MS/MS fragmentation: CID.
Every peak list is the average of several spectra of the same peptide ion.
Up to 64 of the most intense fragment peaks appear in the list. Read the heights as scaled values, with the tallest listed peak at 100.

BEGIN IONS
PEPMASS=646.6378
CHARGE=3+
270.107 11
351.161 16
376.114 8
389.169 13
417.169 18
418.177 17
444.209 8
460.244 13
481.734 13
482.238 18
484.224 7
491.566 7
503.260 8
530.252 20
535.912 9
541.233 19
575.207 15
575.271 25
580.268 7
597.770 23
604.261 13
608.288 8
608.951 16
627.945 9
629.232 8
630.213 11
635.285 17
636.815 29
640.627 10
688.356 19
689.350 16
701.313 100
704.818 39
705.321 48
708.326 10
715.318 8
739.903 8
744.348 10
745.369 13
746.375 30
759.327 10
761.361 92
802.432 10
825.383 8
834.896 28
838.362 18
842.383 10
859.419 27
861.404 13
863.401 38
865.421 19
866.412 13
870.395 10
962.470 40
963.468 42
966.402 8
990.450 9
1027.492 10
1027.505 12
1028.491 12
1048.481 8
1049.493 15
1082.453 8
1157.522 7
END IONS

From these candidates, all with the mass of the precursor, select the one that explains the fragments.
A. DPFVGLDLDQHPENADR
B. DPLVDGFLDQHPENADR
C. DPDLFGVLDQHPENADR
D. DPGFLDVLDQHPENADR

The answer is DPGFLDVLDQHPENADR, option D. Totals of matched b and y ions: 9 for A, 9 for B, 9 for C and 14 for D.

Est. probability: 0.99
Ion assignments: 270.107 (b3) | 351.161 (y6++) | 417.169 (b4) | 530.252 (b5) | 541.233 (y9++) | 597.770 (y10++) | 604.261 (y5) | 608.288 (y16+++) | 640.627 (precursor-H2O+++) | 701.313 (y6) | 704.818 (y12++) | 705.321 (y12++ isotope) | 744.348 (b7) | 761.361 (y13++) | 834.896 (y14++) | 838.362 (y7) | 863.401 (y15++)